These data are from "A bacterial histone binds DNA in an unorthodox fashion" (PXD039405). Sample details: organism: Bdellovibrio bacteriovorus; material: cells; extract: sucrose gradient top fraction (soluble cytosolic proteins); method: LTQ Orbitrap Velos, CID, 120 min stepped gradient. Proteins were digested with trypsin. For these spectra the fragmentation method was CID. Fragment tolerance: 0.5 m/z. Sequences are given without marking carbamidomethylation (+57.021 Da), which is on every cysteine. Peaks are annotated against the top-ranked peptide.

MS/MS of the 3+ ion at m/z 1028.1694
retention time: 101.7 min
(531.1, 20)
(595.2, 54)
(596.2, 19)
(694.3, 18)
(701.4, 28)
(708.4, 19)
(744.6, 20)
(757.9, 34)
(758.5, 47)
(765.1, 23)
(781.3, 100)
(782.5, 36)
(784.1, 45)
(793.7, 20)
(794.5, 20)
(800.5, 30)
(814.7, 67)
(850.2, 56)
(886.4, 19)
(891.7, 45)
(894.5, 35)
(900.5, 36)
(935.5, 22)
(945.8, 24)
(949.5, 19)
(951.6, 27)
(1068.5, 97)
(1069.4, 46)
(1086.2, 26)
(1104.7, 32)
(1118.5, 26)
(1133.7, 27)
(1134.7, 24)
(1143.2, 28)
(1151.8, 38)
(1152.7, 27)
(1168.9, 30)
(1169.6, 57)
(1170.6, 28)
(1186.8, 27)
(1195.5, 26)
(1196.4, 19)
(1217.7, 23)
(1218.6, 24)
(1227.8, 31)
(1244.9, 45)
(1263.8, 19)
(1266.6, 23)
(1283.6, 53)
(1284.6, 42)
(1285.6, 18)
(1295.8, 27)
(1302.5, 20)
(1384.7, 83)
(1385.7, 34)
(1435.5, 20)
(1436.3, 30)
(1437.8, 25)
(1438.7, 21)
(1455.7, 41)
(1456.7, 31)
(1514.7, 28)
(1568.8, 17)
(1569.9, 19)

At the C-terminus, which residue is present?
Lysine [K].

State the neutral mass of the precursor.
The expression (m/z − 1.00728) × 3 evaluates to 3081.486 Da.

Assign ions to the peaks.
595.2  y5
694.3  y6 +V
781.3  y7 +S
894.5  y8 +L
1068.5  y10 +SS
1169.6  y11 +T
1283.6  y12 +N
1384.7  y13 +T
1455.7  y14 +A
1568.8  y15 +I
1435.5  y27²⁺
1118.5  b10
701.4  b13²⁺ +PDA
1514.7  b14 +I
757.9  b14²⁺
814.7  b15²⁺ +I
850.2  b16²⁺ +A
900.5  b17²⁺ +T
1151.8  b22²⁺
1195.5  b23²⁺ +S
1244.9  b24²⁺ +V
1266.6  y12-NH3
1086.2  b21-H2O²⁺
596.2  y5 M+1
782.5  y7 M+1
1069.4  y10 M+1
1170.6  y11 M+1
1284.6  y12 M+1
1385.7  y13 M+1
1456.7  y14 M+1
1569.9  y15 M+1

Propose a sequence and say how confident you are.
VIGECAGQM[Oxidation]RPDAIIATNTSSLSVTEMSK 0.99

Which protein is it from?
enoyl-CoA hydratase (AZI86_14785, A0A150WJV2, Bdellovibrio bacteriovorus), residues 415 to 443; the same sequence is also encoded elsewhere (other genes: 1).

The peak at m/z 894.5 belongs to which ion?
The signal at m/z 894.5 corresponds to y8, namely the last 8 residues (LSVTEMSK), charge 1+.

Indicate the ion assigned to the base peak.
The ion y7 accounts for m/z 781.3: the last 7 residues (SVTEMSK), charge 1+.

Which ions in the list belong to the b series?
b10, b13, b14, b15, b16, b17, b22, b23 and b24.